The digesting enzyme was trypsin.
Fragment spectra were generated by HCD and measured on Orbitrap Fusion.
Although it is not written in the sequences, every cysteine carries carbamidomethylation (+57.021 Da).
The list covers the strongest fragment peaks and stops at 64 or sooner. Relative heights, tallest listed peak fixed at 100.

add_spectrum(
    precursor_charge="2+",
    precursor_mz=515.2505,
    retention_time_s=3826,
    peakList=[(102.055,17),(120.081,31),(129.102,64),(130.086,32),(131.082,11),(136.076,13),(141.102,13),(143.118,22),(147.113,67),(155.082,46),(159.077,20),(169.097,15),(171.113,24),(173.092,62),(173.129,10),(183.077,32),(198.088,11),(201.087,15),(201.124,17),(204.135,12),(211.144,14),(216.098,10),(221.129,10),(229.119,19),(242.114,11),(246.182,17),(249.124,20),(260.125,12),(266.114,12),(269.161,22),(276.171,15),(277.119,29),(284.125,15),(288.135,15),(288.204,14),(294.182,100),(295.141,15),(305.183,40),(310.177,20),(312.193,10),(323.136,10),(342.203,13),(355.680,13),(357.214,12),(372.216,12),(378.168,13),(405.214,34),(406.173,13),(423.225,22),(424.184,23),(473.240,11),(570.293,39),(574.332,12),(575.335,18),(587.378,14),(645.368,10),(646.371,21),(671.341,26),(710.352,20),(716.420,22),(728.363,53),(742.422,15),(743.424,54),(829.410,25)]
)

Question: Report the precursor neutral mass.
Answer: Subtract 1.00728 from the m/z and multiply the result by 2: 1028.486 Da.

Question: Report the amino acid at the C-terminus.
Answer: Lysine, written K.

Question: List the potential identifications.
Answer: EATGTFEFK, 0.99

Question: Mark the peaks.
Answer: y1 147.113; y2 294.182; y3 423.225; y4 570.293; y5 671.341; y6 728.363; y7 829.410; b2 201.087; y1-H2O 129.102; y1-NH3 130.086; y2-H2O 276.171; y3-H2O 405.214; y6-H2O 710.352; y6-H2O 2+ 355.680; b2-H2O 183.077; b3-H2O 284.125; a1 102.055; a2 173.092; internal TG-CO 131.082; internal TG 159.077; internal TF-CO 221.129; internal TGT-H2O 242.114; internal TF 249.124; internal TGT 260.125; internal FE 277.119; internal TFE 378.168; internal FEF 424.184; Imm-F 120.081

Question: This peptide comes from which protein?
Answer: MORN repeat protein (HMPREF0397_0397, D5RB12), residues 37 to 45.

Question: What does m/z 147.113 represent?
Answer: m/z 147.113 is labelled y1, which refers to the last residue (K), charge 1+.